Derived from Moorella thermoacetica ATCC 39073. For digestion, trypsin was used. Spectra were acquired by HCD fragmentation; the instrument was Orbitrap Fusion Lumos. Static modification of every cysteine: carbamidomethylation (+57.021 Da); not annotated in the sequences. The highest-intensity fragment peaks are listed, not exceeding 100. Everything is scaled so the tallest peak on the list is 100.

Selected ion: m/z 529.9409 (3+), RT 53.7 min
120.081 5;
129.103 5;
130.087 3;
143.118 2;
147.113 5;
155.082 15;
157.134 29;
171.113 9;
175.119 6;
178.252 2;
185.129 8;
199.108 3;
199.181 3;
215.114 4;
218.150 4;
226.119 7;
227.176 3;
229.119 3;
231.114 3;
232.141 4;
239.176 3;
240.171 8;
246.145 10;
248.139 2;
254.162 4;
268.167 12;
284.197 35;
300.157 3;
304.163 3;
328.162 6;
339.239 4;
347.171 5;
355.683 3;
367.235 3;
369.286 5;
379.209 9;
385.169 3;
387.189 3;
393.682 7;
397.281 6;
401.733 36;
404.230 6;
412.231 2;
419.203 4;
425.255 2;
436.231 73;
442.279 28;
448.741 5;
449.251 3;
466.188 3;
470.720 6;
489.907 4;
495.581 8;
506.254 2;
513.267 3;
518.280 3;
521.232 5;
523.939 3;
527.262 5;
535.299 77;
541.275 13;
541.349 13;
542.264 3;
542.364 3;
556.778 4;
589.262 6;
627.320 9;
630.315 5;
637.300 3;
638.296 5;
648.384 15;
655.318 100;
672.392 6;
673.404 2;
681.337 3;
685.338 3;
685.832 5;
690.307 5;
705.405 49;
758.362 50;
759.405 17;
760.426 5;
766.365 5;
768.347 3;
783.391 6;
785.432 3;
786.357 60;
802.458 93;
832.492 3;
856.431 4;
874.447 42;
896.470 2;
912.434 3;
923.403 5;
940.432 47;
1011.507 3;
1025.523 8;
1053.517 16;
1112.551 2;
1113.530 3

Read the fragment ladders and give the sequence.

The uncharged mass of the precursor at m/z 529.9409 (3+) is 1586.801 Da.

In the y series, reading runs from the C-terminus and begins at water plus a proton (19.018):
y1 175.119: +156.101 = R
y2 232.141: +57.022 = G
y3 379.209: +147.068 = F
y4 436.231: +57.022 = G
y5 535.299: +99.068 = V
y6 648.384: +113.085 = L/I
y7 705.405: +57.021 = G
y8 802.458: +97.053 = P
From the end of the y ladder to the whole peptide (MH+): 785.35 = an open gap

Start at 1.007 (a proton) and follow the b series from the N-terminus:
b2 254.162: +253.155 = tentatively P + R, order unknown
b4 412.231: +158.069 = tentatively A + S, or G + T, order unknown
b5 541.275: +129.044 = E
b6 655.318: +114.043 = N
b7 786.357: +131.039 = M
b9 940.432: +154.075 = tentatively G + P, order unknown
b10 1053.517: +113.085 = L/I

Combined: {253.155}{158.069}ENMPGLVGFGR. These steps give only the mass of each gap. Any L could be I.

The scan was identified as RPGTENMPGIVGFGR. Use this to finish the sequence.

RP weighs 253.154, for the gap of 253.155.
GT weighs 158.069, for the gap of 158.069.
Total: 1586.799 Da calculated, 1586.801 Da from the precursor.

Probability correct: 99%
Ion assignments: {"175.12": "y1", "232.14": "y2", "379.21": "y3", "436.23": "y4", "535.30": "y5", "648.38": "y6", "705.41": "y7", "802.46": "y8", "401.73": "y8^2", "254.16": "b2", "412.23": "b4", "541.28": "b5", "655.32": "b6", "328.16": "b6^2", "786.36": "b7", "393.68": "b7^2", "940.43": "b9", "470.72": "b9^2", "1053.52": "b10", "527.26": "b10^2", "215.11": "y2-NH3", "419.20": "y4-NH3", "785.43": "y8-NH3", "630.32": "y12-H2O^2", "637.30": "b6-H2O", "638.30": "b6-NH3", "768.35": "b7-H2O", "385.17": "b7-NH3^2", "923.40": "b9-NH3", "627.32": "a6", "758.36": "a7", "912.43": "a9", "1025.52": "a10", "523.94": "p-H2O^3", "143.12": "internal GI-CO", "155.08": "internal PG", "171.11": "internal GI", "268.17": "internal PGI", "367.24": "internal PGIV", "120.08": "imm F"}
Probable co-eluting peptide: AIDSMVPIGR, charge 2, m/z 529.79; its peaks: b2 185.13, b3 300.16, b4 387.19, y4 442.28, y5 541.35, y8 874.45